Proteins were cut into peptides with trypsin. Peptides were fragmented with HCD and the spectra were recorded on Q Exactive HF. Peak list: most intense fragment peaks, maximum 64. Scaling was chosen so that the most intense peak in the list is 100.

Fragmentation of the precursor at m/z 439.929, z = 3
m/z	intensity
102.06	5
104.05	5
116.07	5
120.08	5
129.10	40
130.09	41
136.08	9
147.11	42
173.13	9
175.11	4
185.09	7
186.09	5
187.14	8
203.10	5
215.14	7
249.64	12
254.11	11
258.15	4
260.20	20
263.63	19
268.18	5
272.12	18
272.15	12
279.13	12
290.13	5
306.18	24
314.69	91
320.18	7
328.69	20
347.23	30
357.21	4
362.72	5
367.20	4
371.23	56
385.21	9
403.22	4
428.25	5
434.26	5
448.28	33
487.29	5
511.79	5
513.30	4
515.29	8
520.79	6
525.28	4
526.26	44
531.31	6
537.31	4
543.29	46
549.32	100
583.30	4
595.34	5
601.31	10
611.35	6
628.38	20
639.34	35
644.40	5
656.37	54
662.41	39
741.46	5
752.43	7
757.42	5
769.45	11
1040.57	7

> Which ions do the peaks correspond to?
immonium E 102.06; y1-H2O 129.10; y1-NH3 130.09; y1 147.11; internal-TT-CO 175.11; internal-TT-H2O 185.09; internal-LT-CO 187.14; internal-TT 203.10; internal-LT 215.14; y2 260.20; b4-NH3 2+ 263.63; b2-NH3 268.18; internal-TTS-H2O 272.12; b4 2+ 272.15; internal-TTS 290.13; b5-NH3 2+ 320.18; b5 2+ 328.69; y3 347.23; internal-LTTS 403.22; parent-NH3 3+ 434.26; y4 448.28; a4 515.29; b9-H2O 2+ 520.79; b4-H2O 525.28; b4-NH3 526.26; y5-H2O 531.31; b4 543.29; y5 549.32; y10 2+ 595.34; a5 628.38; b5-NH3 639.34; y6-H2O 644.40; b5 656.37; y6 662.41; a6 741.46; b6-NH3 752.43; b6 769.45; b9-H2O 1040.57

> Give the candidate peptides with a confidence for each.
  KREEILTTSLK | 0.99